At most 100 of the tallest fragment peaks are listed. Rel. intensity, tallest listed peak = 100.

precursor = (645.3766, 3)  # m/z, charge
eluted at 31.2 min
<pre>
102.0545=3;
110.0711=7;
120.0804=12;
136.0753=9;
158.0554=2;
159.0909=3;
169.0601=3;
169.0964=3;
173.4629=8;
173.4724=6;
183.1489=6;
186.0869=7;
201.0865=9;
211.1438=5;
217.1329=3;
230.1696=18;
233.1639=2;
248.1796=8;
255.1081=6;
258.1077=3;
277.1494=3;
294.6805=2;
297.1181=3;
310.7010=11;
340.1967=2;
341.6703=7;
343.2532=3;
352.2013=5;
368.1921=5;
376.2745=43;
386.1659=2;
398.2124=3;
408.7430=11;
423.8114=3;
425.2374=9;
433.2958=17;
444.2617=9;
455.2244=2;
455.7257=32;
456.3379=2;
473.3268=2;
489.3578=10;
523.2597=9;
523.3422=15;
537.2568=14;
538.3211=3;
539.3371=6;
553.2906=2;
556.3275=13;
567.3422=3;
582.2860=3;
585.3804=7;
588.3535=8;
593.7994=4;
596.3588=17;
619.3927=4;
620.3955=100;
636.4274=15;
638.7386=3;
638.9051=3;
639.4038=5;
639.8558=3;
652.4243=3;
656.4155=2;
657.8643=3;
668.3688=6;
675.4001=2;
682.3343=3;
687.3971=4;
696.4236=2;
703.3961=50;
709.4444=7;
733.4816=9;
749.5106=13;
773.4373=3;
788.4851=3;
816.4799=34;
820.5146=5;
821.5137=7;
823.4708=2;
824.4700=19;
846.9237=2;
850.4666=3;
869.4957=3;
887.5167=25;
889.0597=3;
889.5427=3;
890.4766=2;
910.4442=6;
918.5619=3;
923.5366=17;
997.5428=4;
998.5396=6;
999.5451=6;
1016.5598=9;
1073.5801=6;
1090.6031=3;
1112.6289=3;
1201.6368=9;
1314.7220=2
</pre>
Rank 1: [TMT6plex]-PASAFIAEGQLPFK[TMT6plex]
Confidence: 0.99
Next best: n/a
PTMs: a TMT 6/10/11-plex tag on the N-terminus and a TMT 6/10/11-plex tag on K14
Monoisotopic mass: 1933.1079 Da
Matched intensity: 49%
Bonds covered: 10 of 13
From protein: Putative bifunctional purine biosynthesis protein (CTHT_0057880, G0SCN7)
Position in protein: 214-227
Taxon: Chaetomium thermophilum
Stretches of unproven order: P1-A4
Fragment matches: 620.3955 = y3 | 703.3961 = b5 | 376.2745 = y1 | 816.4799 = b6 | 887.5167 = b7 | 230.1696 = whole tag | 523.3422 = y2 | 556.3275 = b4 | 120.0804 = immonium F | 310.7010 = y3²⁺ | 1201.6368 = b10 | 733.4816 = y4 | 1016.5598 = b8 | 201.0865 = int AE | 186.0869 = int GQ | 999.5451 = b8-H2O isotope | 1073.5801 = b9 | 998.5396 = b8-H2O | 183.1489 = int LP-CO | 211.1438 = int LP | 538.3211 = b4-H2O | 918.5619 = y6 | 102.0545 = immonium E | 788.4851 = a6 | 258.1077 = int AEG | 675.4001 = a5 | 386.1659 = int AEGQ | 1314.7220 = b11

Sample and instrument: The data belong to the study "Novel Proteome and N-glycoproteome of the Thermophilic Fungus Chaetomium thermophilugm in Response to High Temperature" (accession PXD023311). The material is from Thermochaetoides thermophila. Sample conditions: strain: CGMCC 3.17990; material: mycelium; medium: CCM medium; time: 3 days growth; temperature: 30, 50 and 55 °C mixed in one TMT set; fraction: 18. Enzyme used for proteolysis: trypsin. MS instrument: Q Exactive Plus | fragmentation: HCD.